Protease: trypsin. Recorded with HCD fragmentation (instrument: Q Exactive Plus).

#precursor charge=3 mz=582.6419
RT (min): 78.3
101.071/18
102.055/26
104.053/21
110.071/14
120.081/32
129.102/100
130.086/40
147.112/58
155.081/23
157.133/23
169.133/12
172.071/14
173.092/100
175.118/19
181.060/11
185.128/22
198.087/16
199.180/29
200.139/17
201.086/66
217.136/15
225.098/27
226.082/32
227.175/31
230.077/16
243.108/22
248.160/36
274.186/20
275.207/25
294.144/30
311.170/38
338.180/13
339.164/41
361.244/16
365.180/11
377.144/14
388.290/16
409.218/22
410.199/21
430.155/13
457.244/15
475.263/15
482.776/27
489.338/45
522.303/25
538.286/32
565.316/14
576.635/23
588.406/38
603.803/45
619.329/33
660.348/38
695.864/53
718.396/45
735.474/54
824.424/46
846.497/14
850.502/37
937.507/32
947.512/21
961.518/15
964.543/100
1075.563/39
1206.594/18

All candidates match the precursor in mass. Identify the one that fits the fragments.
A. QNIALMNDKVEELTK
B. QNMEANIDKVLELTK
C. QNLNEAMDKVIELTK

A, i.e. QNIALMNDKVEELTK.

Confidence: firm
Annotated peaks:
| m/z | ion |
|---|---|
| 101.071 | a1 |
| 102.055 | immonium E |
| 104.053 | immonium M |
| 129.102 | y1-18 |
| 130.086 | y1-17 |
| 147.112 | y1 |
| 225.098 | b2-18 |
| 226.082 | b2-17 |
| 243.108 | b2 |
| 248.160 | y2 |
| 338.180 | b3-18 |
| 339.164 | b3-17 |
| 361.244 | y3 |
| 409.218 | b4-18 |
| 410.199 | b4-17 |
| 522.303 | b5-18 |
| 538.286 | y9(2+) |
| 576.635 | precursor-18(3+) |
| 603.803 | y10(2+) |
| 619.329 | y5 |
| 660.348 | y11(2+) |
| 695.864 | y12(2+) |
| 718.396 | y6 |
| 846.497 | y7 |
| 961.518 | y8 |
| 1075.563 | y9 |
| 1206.594 | y10 |